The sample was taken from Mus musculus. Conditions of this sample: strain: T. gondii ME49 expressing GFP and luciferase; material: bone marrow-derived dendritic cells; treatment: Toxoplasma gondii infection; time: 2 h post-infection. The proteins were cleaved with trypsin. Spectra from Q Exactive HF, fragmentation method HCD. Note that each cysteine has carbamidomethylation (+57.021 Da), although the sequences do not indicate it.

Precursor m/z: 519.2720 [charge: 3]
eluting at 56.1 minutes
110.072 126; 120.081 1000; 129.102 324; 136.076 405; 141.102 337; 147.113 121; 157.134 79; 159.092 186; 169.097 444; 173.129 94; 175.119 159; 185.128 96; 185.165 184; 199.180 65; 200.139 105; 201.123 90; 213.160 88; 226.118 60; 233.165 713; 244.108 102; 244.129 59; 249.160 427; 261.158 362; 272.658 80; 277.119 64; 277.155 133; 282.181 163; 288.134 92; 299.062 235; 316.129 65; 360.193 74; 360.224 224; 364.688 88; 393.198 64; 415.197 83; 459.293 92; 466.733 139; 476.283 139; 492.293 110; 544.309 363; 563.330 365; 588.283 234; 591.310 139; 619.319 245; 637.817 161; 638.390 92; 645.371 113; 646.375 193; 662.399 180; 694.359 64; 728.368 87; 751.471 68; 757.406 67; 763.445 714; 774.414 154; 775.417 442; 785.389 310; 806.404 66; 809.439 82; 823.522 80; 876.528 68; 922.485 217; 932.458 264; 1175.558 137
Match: PALVGWFGHDLSTR
Confidence: near certain
Not ruled out: none
Calculated mass: 1554.7943 Da
Precursor mass error: -0.1 ppm
Matched intensity: 34%
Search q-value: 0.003
Species: Mus musculus
Neutral mass: 1554.794 Da
Fragment assignments:
175.119  y1
476.283  y4
591.310  y5
728.368  y6
364.688  y6(2+)
785.389  y7
393.198  y7(2+)
932.458  y8
466.733  y8(2+)
1175.558  y10
588.283  y10(2+)
637.817  y11(2+)
694.359  y12(2+)
169.097  b2
282.181  b3
141.102  a2
110.072  Imm-H
120.081  Imm-F
159.092  Imm-W